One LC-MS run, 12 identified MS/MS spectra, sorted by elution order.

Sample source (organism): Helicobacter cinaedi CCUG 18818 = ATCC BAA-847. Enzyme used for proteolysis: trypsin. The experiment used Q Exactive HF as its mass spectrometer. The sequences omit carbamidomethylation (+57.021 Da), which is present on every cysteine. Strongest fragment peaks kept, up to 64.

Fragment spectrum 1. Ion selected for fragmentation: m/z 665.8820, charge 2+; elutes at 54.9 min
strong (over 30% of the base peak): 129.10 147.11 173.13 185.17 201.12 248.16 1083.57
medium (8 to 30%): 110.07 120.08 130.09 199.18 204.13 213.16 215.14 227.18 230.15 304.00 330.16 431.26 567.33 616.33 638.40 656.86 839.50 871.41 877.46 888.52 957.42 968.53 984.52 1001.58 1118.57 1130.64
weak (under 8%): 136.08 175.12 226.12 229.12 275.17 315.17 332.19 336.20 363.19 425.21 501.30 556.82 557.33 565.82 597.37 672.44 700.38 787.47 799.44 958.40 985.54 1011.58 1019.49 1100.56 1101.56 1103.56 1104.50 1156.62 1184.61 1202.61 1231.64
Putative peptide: TVEITDKIVQGK - firm
Modifications: none
Molecular formula: C58H103N15O20
Residues whose order the peaks leave open: T1-V2, K7-I8
Peaks accounted for: y1 = 147.11 | y2 = 204.13 | y3 = 332.19 | y4 = 431.26 | y6 = 672.44 | y7 = 787.47 | y8 = 888.52 | y9++ = 501.30 | y10 = 1130.64 | y10++ = 565.82 | b2 = 201.12 | b3 = 330.16 | y1-H2O = 129.10 | y1-NH3 = 130.09 | y3-NH3 = 315.17 | y10-H2O++ = 556.82 | a2 = 173.13
Probable second peptide in the scan: VLVERLEEDTK (2+, m/z 665.87): b2 = 213.16 | y2 = 248.16 | y3 = 363.19 | b5 = 597.37 | b7 = 839.50 | b9 = 1083.57 | y9 = 1118.57

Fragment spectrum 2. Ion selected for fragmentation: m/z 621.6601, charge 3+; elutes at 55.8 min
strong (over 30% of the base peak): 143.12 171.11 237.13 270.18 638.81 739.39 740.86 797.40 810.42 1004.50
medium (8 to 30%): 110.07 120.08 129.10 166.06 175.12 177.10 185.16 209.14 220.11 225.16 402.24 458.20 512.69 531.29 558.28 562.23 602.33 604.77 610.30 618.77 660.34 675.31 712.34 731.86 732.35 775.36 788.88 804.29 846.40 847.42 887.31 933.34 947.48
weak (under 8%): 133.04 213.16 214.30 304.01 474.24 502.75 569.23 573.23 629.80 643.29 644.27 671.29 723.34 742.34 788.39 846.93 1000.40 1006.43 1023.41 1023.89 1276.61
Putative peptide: VAVIGFGSQGHAHAENLR - firm
Modifications: none
Molecular formula: C81H127N27O24
Residues whose order the peaks leave open: V1-A2, S8-Q9
Peaks accounted for: y1 = 175.12 | y3 = 402.24 | y4 = 531.29 | y5 = 602.33 | y6 = 739.39 | y7 = 810.42 | y8 = 947.48 | y8++ = 474.24 | y9 = 1004.50 | y9++ = 502.75 | y11++ = 610.30 | y12 = 1276.61 | y12++ = 638.81 | y13++ = 712.34 | y14++ = 740.86 | y15++ = 797.40 | y16++ = 846.93 | b2 = 171.11 | b3 = 270.18 | b16++ = 788.39 | y10-NH3++ = 558.28 | y12-H2O++ = 629.80 | y14-H2O++ = 731.86 | y14-NH3++ = 732.35 | y15-NH3++ = 788.88 | a2 = 143.12 | VI-CO internal = 185.16 | VI internal = 213.16 | immonium H = 110.07 | immonium F = 120.08

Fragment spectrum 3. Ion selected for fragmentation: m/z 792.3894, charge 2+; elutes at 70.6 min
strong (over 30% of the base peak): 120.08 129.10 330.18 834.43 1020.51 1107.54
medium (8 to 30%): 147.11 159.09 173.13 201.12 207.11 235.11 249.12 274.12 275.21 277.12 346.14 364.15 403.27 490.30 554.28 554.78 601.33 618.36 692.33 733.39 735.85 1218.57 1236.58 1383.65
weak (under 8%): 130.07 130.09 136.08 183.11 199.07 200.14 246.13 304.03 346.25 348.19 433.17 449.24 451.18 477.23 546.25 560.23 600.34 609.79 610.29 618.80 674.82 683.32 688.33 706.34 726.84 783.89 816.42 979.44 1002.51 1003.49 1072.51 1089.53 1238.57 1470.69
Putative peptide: LSFESWTDQSGAKK - firm
Modifications: none
Molecular formula: C70H106N18O24
Residues whose order the peaks leave open: none
Peaks accounted for: y1 = 147.11 | y2 = 275.21 | y3 = 346.25 | y4 = 403.27 | y5 = 490.30 | y6 = 618.36 | y7 = 733.39 | y8 = 834.43 | y9 = 1020.51 | y10 = 1107.54 | y10++ = 554.28 | y11 = 1236.58 | y11++ = 618.80 | y12 = 1383.65 | y12++ = 692.33 | y13 = 1470.69 | y13++ = 735.85 | b2 = 201.12 | b3 = 348.19 | b4 = 477.23 | y1-H2O = 129.10 | y1-NH3 = 130.09 | y6-H2O = 600.34 | y6-NH3 = 601.33 | y8-H2O = 816.42 | y9-H2O = 1002.51 | y9-NH3 = 1003.49 | y10-H2O = 1089.53 | y11-H2O = 1218.57 | y11-H2O++ = 609.79 | y12-H2O++ = 683.32 | y13-H2O++ = 726.84 | b2-H2O = 183.11 | b3-H2O = 330.18 | b5-H2O = 546.25 | a2 = 173.13 | a4 = 449.24 | AK internal = 200.14 | SF-CO internal = 207.11 | SF internal = 235.11 | SW-CO internal = 246.13 | FE-CO internal = 249.12 | SW internal = 274.12 | FE internal = 277.12 | SFE-H2O internal = 346.14 | SFE internal = 364.15 | SFES internal = 451.18 | immonium F = 120.08 | immonium W = 159.09 | y10++ 13C = 554.78 | y11-H2O++ 13C = 610.29

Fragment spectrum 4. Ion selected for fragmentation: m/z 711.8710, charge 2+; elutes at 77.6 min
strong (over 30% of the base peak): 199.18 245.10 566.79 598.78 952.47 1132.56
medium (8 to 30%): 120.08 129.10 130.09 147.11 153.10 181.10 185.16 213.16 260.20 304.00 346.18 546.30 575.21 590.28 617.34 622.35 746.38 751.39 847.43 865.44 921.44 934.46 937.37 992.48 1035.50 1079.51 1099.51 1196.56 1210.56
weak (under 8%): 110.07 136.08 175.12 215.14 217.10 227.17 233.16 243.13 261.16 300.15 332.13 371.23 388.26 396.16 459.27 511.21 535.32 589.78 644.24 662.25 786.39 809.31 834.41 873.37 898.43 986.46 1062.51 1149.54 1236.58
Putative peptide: LIPM[Oxidation]SNESFQLK - firm
Modifications: oxidation on M4
Molecular formula: C63H103N15O20S
Residues whose order the peaks leave open: none
Peaks accounted for: y1 = 147.11 | y2 = 260.20 | y3 = 388.26 | y4 = 535.32 | y5 = 622.35 | y6 = 751.39 | y7 = 865.44 | y8 = 952.47 | y9 = 1099.51 | y10 = 1196.56 | y10++ = 598.78 | b2 = 227.17 | y1-H2O = 129.10 | y1-NH3 = 130.09 | y3-NH3 = 371.23 | y7-H2O = 847.43 | y8-H2O = 934.46 | y10-CH4SO = 1132.56 | y10-CH4SO++ = 566.79 | y10-H2O++ = 589.78 | a2 = 199.18 | PM[Oxidation]-CO internal = 217.10 | PM[Oxidation] internal = 245.10 | PM[Oxidation]S internal = 332.13 | PM[Oxidation]SNE internal = 575.21 | PM[Oxidation]SNES internal = 662.25 | immonium F = 120.08 | y10-H2O++ 13C = 590.28
Probable second peptide in the scan: IEGSTQGLISSGASTEASIGNR (3+, m/z 712.36): y1 = 175.12 | b2 = 243.13 | b3 = 300.15 | y3 = 346.18 | y4 = 459.27 | y5 = 546.30 | y6 = 617.34 | y7 = 746.38 | y11 = 1062.51 | y13 = 1236.58

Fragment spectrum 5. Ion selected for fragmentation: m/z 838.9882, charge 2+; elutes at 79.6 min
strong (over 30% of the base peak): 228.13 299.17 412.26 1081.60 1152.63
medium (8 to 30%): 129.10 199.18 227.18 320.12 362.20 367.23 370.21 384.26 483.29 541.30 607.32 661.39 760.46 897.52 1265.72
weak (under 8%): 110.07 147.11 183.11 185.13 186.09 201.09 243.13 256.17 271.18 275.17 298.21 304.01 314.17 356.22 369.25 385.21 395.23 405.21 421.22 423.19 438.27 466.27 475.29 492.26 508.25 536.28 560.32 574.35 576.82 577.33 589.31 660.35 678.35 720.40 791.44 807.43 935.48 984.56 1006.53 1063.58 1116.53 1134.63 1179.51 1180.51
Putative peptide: INALIAPSHVSVISGAK - firm
Modifications: none
Molecular formula: C75H129N21O22
Residues whose order the peaks leave open: I1-N2, G15-A16
Peaks accounted for: y1 = 147.11 | y3 = 275.17 | y4 = 362.20 | y5 = 475.29 | y6 = 574.35 | y7 = 661.39 | y8 = 760.46 | y9 = 897.52 | y10 = 984.56 | y11 = 1081.60 | y11++ = 541.30 | y12 = 1152.63 | y12++ = 576.82 | y13 = 1265.72 | b2 = 228.13 | b3 = 299.17 | b4 = 412.26 | y1-H2O = 129.10 | y11-H2O = 1063.58 | y12-H2O = 1134.63 | b4-NH3 = 395.23 | a3 = 271.18 | a4 = 384.26 | AL internal = 185.13 | NA internal = 186.09 | LI-CO internal = 199.18 | LI internal = 227.18 | ALI internal = 298.21 | ALIA internal = 369.25 | PSHV internal = 421.22 | PSHVS internal = 508.25 | PSHVSV internal = 607.32 | immonium H = 110.07

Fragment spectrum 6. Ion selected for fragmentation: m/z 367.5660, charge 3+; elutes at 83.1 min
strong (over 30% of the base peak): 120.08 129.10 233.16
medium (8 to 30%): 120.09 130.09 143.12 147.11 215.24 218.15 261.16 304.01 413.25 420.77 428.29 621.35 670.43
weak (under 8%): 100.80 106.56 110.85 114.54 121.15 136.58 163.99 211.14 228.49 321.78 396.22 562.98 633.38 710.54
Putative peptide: FLGLKNPLAK - firm
Modifications: none
Molecular formula: C53H89N13O12
Residues whose order the peaks leave open: F1-L2, G3-L4, K5-N6, P7-L8
Peaks accounted for: y1 = 147.11 | y2 = 218.15 | y4 = 428.29 | y6 = 670.43 | y8++ = 420.77 | b2 = 261.16 | y1-H2O = 129.10 | y1-NH3 = 130.09 | a2 = 233.16 | PL internal = 211.14 | NPLA internal = 396.22 | GLKN internal = 413.25 | immonium F = 120.08

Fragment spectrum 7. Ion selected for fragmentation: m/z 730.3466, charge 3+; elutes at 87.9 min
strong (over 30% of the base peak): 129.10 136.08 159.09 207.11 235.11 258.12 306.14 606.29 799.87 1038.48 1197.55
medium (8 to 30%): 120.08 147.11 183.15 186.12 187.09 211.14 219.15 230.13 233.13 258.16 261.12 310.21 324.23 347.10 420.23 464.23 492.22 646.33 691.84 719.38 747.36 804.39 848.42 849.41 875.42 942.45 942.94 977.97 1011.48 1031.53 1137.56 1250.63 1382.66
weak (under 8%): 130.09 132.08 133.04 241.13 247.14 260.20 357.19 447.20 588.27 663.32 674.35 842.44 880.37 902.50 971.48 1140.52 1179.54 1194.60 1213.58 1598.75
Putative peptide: AYAWVSEGKGEYEIGECIK - firm
Modifications: only the fixed ones
Molecular formula: C98H145N23O32S
Residues whose order the peaks leave open: A1-Y2, S6-E7, G15-E16
Peaks accounted for: y1 = 147.11 | y2 = 260.20 | y3 = 420.23 | y5 = 606.29 | y6 = 719.38 | y7 = 848.42 | y8 = 1011.48 | y9 = 1140.52 | y10 = 1197.55 | y11++ = 663.32 | y12 = 1382.66 | y12++ = 691.84 | y14 = 1598.75 | y14++ = 799.87 | y15++ = 849.41 | y16++ = 942.45 | y17++ = 977.97 | b2 = 235.11 | b3 = 306.14 | b4 = 492.22 | y1-H2O = 129.10 | y1-NH3 = 130.09 | y10-H2O = 1179.54 | a2 = 207.11 | a4 = 464.23 | GK internal = 186.12 | AW-CO internal = 230.13 | AW internal = 258.12 | GEC internal = 347.10 | AWV internal = 357.19 | immonium C(cam) = 133.04 | immonium Y = 136.08 | immonium W = 159.09
Probable second peptide in the scan: IPLVYAGGESEIGR (2+, m/z 730.89): b2 = 211.14 | b3 = 324.23 | y7 = 747.36 | y8 = 804.39 | y9 = 875.42 | y10 = 1038.48 | y11 = 1137.56 | y12 = 1250.63

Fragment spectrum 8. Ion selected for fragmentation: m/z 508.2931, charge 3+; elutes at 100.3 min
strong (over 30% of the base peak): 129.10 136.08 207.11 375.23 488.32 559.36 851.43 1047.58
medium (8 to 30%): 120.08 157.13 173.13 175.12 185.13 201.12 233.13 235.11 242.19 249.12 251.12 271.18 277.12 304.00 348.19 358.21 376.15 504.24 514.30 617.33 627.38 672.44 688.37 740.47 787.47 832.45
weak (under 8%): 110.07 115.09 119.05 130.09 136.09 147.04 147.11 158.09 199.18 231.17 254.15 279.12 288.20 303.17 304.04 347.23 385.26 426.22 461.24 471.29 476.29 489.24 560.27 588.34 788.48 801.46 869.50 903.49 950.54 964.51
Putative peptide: YALKPYDIAISLR - firm
Modifications: none
Molecular formula: C72H115N17O19
Residues whose order the peaks leave open: Y1-A2
Peaks accounted for: y1 = 175.12 | y2 = 288.20 | y3 = 375.23 | y4 = 488.32 | y5 = 559.36 | y6 = 672.44 | y7 = 787.47 | y8 = 950.54 | y9 = 1047.58 | y10++ = 588.34 | b2 = 235.11 | b3 = 348.19 | b4 = 476.29 | b7 = 851.43 | b7++ = 426.22 | b8 = 964.51 | y1-NH3 = 158.09 | y2-NH3 = 271.18 | y3-NH3 = 358.21 | y4-NH3 = 471.29 | a2 = 207.11 | AL-CO internal = 157.13 | IS-CO internal = 173.13 | AL internal = 185.13 | IS internal = 201.12 | LK internal = 242.19 | PYD internal = 376.15 | PYDI internal = 489.24 | KPYD internal = 504.24 | PYDIA internal = 560.27 | immonium Y = 136.08
Probable second peptide in the scan: FELIEPLR (2+, m/z 508.79): b2 = 277.12 | y3 = 385.26 | y4 = 514.30 | y5 = 627.38 | y6 = 740.47 | y7 = 869.50

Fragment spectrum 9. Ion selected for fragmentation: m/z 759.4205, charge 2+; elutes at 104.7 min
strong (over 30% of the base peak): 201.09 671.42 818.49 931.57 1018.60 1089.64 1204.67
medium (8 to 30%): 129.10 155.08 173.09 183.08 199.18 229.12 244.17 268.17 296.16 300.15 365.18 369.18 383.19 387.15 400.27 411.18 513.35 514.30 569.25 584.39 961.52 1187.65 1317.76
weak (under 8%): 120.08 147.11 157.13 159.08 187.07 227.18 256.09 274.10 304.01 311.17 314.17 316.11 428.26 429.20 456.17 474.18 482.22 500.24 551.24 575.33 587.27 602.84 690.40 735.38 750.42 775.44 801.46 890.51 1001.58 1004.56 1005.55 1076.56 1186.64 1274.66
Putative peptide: EAIDASLFSALRPK - firm
Modifications: none
Molecular formula: C68H112N18O21
Residues whose order the peaks leave open: E1-A2
Peaks accounted for: y1 = 147.11 | y2 = 244.17 | y3 = 400.27 | y4 = 513.35 | y5 = 584.39 | y6 = 671.42 | y7 = 818.49 | y8 = 931.57 | y9 = 1018.60 | y10 = 1089.64 | y11 = 1204.67 | y11++ = 602.84 | y12 = 1317.76 | b2 = 201.09 | b3 = 314.17 | b4 = 429.20 | b5 = 500.24 | b6 = 587.27 | b12 = 1274.66 | y1-H2O = 129.10 | y7-NH3 = 801.46 | y9-NH3 = 1001.58 | y11-NH3 = 1187.65 | b2-H2O = 183.08 | b3-H2O = 296.16 | b4-H2O = 411.18 | b6-H2O = 569.25 | a2 = 173.09 | parent-H2O++ = 750.42 | AS internal = 159.08 | DA internal = 187.07 | ID internal = 229.12 | DAS-H2O internal = 256.09 | DAS internal = 274.10 | AID internal = 300.15 | SALR internal = 428.26 | immonium F = 120.08

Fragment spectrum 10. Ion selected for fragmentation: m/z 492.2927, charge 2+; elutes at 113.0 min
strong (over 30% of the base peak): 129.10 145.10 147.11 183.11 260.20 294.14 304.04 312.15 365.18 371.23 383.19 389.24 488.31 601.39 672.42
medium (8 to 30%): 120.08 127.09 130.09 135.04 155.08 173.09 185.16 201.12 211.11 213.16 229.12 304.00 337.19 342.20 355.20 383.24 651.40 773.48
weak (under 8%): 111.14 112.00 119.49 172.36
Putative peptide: [Gln->pyro-Glu]-QVTALVELK - firm
Modifications: cyclisation to pyroglutamate on the N-terminus
Molecular formula: C45H78N10O14
Residues whose order the peaks leave open: Q1-V2
Peaks accounted for: y1 = 147.11 | y2 = 260.20 | y3 = 389.24 | y4 = 488.31 | y5 = 601.39 | y6 = 672.42 | y7 = 773.48 | b2 = 211.11 | b3 = 312.15 | b4 = 383.19 | y1-H2O = 129.10 | y1-NH3 = 130.09 | y3-H2O = 371.23 | b3-H2O = 294.14 | b4-H2O = 365.18 | a2 = 183.11 | a4 = 355.20 | TA-CO internal = 145.10 | TA-H2O internal = 155.08 | TA internal = 173.09 | LV-CO internal = 185.16 | VT internal = 201.12 | LV internal = 213.16 | VE internal = 229.12 | LVE internal = 342.20

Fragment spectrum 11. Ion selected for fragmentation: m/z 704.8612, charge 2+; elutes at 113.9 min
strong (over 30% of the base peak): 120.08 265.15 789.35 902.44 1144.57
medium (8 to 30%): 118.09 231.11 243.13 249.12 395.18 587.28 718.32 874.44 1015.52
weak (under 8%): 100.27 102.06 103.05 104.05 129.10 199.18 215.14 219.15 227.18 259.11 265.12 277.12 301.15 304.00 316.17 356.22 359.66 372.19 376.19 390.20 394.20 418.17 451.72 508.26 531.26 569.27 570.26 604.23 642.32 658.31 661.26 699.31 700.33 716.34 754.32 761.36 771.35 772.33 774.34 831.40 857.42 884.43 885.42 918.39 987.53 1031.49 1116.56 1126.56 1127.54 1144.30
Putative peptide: KGDASQMAIIEFV - firm
Modifications: none
Molecular formula: C62H101N15O20S
Residues whose order the peaks leave open: K1-D3, S5-Q6
Peaks accounted for: y1 = 118.09 | y2 = 265.15 | y3 = 394.20 | b3 = 301.15 | b4 = 372.19 | b6 = 587.28 | b7 = 718.32 | b7++ = 359.66 | b8 = 789.35 | b8++ = 395.18 | b9 = 902.44 | b9++ = 451.72 | b10 = 1015.52 | b10++ = 508.26 | b11 = 1144.57 | y3-H2O = 376.19 | b6-H2O = 569.27 | b6-NH3 = 570.26 | b8-H2O = 771.35 | b8-NH3 = 772.33 | b9-H2O = 884.43 | b9-NH3 = 885.42 | b11-H2O = 1126.56 | b11-NH3 = 1127.54 | a8 = 761.36 | a9 = 874.44 | a10 = 987.53 | a11 = 1116.56 | II-CO internal = 199.18 | IE-CO internal = 215.14 | II internal = 227.18 | IE internal = 243.13 | EF-CO internal = 249.12 | EF-H2O internal = 259.11 | EF internal = 277.12 | IIE internal = 356.22 | IEF internal = 390.20 | ASQM internal = 418.17 | immonium E = 102.06 | immonium M = 104.05 | immonium F = 120.08

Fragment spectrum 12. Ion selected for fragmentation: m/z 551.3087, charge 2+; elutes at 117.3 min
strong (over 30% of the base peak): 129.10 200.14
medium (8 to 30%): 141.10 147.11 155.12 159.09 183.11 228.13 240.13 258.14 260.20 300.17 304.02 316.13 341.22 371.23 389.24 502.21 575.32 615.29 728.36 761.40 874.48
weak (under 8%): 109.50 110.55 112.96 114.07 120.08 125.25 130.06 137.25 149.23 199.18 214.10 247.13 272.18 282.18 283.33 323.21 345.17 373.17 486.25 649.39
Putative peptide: NLLWWEKL - firm
Modifications: none
Molecular formula: C55H80N12O12
Residues whose order the peaks leave open: N1-L2, K7-L8
Peaks accounted for: y2 = 260.20 | y3 = 389.24 | y4 = 575.32 | y5 = 761.40 | y6 = 874.48 | b2 = 228.13 | b3 = 341.22 | y3-H2O = 371.23 | b3-H2O = 323.21 | a2 = 200.14 | EK-H2O internal = 240.13 | EK internal = 258.14 | LW-CO internal = 272.18 | LW internal = 300.17 | WE internal = 316.13 | WW-CO internal = 345.17 | WW internal = 373.17 | LWW internal = 486.25 | WWE internal = 502.21 | LWWE internal = 615.29 | immonium W = 159.09